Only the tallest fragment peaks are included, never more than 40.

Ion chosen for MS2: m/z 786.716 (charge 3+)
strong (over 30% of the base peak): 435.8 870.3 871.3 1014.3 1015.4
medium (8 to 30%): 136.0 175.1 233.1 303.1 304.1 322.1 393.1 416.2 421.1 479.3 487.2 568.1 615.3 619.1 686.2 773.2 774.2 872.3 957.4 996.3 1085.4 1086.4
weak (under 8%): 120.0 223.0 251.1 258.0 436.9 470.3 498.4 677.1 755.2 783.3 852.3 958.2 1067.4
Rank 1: YSAVFSGASASGSTAGSPSAQALQR
Confidence: 99%
Other contenders: none found
Modified residues: none
Elemental formula: C99H156N30O37
Theoretical neutral mass: 2357.1248 Da
Cleavages seen: 15 of 24
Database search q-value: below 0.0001
Species: Drosophila melanogaster
Observed mass: 2357.126 Da
Order taken from the database: Y1-S2, S6-A8, A10-A15, S17-P18
Fragment annotation: 120.0 (Imm-F), 136.0 (Imm-Y), 175.1 (y1), 223.0 (a2), 233.1 (b2-H2O), 251.1 (b2), 303.1 (y2), 304.1 (b3-H2O), 322.1 (b3), 393.1 (a4), 416.2 (y3), 421.1 (b4), 435.8 (y8++ or b9++), 479.3 (y9++), 487.2 (y4), 568.1 (b5), 615.3 (y5), 686.2 (y6), 773.2 (y7), 774.2 (y7 isotope), 783.3 (b8), 870.3 (b9), 871.3 (b9 isotope), 957.4 (y9), 958.2 (y9 isotope), 1014.3 (y10), 1015.4 (y10 isotope), 1085.4 (b12 or y11)

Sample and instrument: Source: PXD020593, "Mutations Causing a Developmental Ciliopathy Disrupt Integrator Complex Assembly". Organisms in this study: Drosophila melanogaster and Homo sapiens. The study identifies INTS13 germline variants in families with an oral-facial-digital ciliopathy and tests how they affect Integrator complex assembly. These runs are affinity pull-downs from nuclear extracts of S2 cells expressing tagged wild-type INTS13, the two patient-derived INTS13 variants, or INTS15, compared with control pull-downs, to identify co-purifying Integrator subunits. Sample conditions: strain: S2. Digested with trypsin. Measurements were performed with Orbitrap Fusion as the instrument. Expect fragment mass errors of up to 0.5 m/z.